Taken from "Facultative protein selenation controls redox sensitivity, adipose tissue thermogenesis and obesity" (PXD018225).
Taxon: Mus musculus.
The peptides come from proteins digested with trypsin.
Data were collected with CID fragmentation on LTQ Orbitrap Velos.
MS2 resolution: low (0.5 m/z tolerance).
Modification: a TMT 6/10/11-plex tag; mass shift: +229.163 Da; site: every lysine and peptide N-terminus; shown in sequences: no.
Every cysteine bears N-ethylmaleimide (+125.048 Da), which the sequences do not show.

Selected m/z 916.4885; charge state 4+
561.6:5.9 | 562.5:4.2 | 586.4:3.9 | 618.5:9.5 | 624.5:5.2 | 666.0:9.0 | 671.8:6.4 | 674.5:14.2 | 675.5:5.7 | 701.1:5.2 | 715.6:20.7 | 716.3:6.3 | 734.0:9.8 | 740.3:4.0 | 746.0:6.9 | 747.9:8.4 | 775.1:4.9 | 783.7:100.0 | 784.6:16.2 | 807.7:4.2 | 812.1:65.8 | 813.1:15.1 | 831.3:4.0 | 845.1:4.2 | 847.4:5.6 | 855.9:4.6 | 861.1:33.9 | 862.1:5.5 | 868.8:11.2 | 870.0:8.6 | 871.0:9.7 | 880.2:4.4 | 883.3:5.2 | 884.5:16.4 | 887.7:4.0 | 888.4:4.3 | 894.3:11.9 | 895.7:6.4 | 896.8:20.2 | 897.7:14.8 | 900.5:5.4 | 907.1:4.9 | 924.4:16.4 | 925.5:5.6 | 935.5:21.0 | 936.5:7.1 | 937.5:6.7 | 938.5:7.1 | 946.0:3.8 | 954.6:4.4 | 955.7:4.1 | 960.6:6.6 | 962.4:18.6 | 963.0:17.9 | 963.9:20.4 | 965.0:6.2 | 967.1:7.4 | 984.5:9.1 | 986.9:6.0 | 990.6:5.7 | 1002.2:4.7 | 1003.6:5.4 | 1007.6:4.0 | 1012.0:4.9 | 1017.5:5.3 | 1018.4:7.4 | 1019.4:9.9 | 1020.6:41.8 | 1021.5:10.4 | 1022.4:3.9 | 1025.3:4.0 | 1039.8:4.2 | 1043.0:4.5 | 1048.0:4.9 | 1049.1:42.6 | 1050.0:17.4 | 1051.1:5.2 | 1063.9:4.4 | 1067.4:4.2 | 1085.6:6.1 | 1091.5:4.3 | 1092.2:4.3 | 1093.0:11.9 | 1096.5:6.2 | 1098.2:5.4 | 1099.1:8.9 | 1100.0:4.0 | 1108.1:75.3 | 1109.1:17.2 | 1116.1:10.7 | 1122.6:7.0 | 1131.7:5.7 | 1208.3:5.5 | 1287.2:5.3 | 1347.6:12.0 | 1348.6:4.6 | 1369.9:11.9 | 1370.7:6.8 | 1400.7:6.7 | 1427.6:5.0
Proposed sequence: no reliable match